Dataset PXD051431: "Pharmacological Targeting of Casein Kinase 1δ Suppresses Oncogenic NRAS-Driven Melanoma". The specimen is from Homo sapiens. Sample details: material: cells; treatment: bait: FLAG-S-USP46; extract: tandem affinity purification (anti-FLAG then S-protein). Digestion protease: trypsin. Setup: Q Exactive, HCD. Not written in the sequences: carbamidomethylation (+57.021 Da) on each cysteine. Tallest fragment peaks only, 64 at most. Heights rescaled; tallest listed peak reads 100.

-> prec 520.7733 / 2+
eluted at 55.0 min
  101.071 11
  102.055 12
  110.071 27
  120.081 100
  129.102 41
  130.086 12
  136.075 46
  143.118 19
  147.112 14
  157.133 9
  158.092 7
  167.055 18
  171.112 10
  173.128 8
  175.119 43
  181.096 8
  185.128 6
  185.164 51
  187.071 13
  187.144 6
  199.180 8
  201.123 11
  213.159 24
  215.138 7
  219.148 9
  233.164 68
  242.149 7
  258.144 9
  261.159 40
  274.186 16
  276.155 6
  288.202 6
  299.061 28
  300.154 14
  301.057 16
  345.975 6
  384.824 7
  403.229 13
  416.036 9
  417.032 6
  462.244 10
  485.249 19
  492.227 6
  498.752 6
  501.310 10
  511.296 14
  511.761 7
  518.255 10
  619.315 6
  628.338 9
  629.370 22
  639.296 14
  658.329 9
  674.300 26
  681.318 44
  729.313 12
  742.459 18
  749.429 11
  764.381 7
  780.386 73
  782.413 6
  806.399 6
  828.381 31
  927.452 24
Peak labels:
175.12 y1 +R
274.19 y2 +V
403.23 y3 +E
518.26 y4 +D
681.32 y5 +Y
780.39 y6 +V
927.45 y7 +F
261.16 b2 +IF
158.09 y1-NH3
233.16 a2
102.06 immonium E
120.08 immonium F
136.08 immonium Y
Top hit: IFVYDEVR (prob. 0.99)
Theoretical neutral mass: 1039.5338 Da
Error: -1.7 ppm
Intensity explained: 42%
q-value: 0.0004
From protein: Sodium/potassium-transporting ATPase subunit alpha-1 (ATP1A1, P05023)
Location: 998-1005
Specificity: one end was not made by the enzyme
Order taken from the database: none